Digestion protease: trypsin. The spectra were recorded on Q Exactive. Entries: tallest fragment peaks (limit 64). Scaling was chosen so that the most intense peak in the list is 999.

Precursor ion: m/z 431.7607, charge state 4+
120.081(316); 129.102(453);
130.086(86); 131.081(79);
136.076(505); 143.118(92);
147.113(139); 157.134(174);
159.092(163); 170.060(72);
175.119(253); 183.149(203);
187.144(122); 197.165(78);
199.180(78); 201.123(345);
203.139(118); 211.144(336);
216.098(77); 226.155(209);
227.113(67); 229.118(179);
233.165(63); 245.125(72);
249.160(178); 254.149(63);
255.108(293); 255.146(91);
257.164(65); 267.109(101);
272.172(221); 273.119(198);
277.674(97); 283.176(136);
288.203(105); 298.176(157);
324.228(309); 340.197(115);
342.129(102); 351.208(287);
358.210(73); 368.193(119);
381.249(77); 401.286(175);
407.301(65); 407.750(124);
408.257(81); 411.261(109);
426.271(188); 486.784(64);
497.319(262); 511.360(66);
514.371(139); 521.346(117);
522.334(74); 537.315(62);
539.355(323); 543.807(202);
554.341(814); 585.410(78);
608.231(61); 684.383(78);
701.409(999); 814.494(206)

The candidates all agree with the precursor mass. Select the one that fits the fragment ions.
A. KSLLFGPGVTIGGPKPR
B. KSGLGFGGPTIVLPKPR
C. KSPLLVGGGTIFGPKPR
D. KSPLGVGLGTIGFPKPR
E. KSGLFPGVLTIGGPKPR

C fits best. b and y ions that find a matching peak: 6 for A, 4 for B, 14 for C, 10 for D and 6 for E.

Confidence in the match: almost certain
Peak annotations: y1 (175.119); y2 (272.172); y4 (497.319); y4 2+ (249.160); y5 (554.341); y5 2+ (277.674); y6 (701.409); y6 2+ (351.208); y7 (814.494); y7 2+ (407.750); y9 2+ (486.784); y11 2+ (543.807); b4 (426.271); b5 (539.355); y2-NH3 (255.146); y5-NH3 (537.315); y6-NH3 (684.383); b4-H2O (408.257); b5-H2O (521.346); b5-NH3 (522.334); a5 (511.360); internal PL-CO (183.149); internal PL (211.144); internal GGT (216.098); internal PK (226.155); internal GGGT (273.119); internal GPK (283.176); internal SPL (298.176); internal PLL (324.228); internal SPLL (411.261); imm F (120.081)